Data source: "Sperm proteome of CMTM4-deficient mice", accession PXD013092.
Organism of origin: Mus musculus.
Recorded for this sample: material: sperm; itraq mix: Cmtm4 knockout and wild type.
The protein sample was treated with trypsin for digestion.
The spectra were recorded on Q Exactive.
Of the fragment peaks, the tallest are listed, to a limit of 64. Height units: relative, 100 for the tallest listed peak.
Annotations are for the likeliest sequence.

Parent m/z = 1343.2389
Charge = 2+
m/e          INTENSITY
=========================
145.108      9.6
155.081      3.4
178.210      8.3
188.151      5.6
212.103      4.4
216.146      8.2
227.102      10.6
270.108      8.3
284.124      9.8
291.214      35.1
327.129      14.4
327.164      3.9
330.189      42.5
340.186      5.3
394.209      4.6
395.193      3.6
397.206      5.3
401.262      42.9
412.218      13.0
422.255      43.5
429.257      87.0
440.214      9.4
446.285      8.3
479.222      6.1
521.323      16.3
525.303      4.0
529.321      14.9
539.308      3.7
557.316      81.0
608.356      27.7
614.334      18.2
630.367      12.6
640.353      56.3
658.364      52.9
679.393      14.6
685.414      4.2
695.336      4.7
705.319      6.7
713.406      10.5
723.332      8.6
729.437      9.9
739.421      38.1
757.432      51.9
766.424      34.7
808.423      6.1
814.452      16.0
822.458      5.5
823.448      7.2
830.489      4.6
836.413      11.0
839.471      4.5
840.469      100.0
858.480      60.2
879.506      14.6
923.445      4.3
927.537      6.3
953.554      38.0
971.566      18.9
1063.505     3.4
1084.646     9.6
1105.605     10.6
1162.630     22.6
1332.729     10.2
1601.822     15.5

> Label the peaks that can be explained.
ion	m/z
y1	291.214
y2	422.255
y3	521.323
y4	608.356
y5	679.393
y6	766.424
y7	879.506
y9	1105.605
y10	1162.630
y12	1332.729
y15	1601.822
b1	216.146
b3	330.189
b4	429.257
b5	557.316
b6	658.364
b7	757.432
b8	858.480
b9	971.566
b10	1084.646
b5-H2O	539.308
b6-H2O	640.353
b7-H2O	739.421
b8-H2O	840.469
b9-H2O	953.554
a1	188.151
a4	401.262
a5	529.321
a6	630.367
a7	729.437
a8	830.489
int(PG)	155.081
int(PE)	227.102
int(PGD)	270.108
int(GPE)	284.124
int(PGDG)	327.129
int(PEI)	340.186
int(IGPE)	397.206
int(PGDGI)	440.214
whole tag	145.108

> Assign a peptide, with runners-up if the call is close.
(+144.10)-AGGVQTVTLIPGDGIGPEISASVMK(+144.10) (prob. 0.99)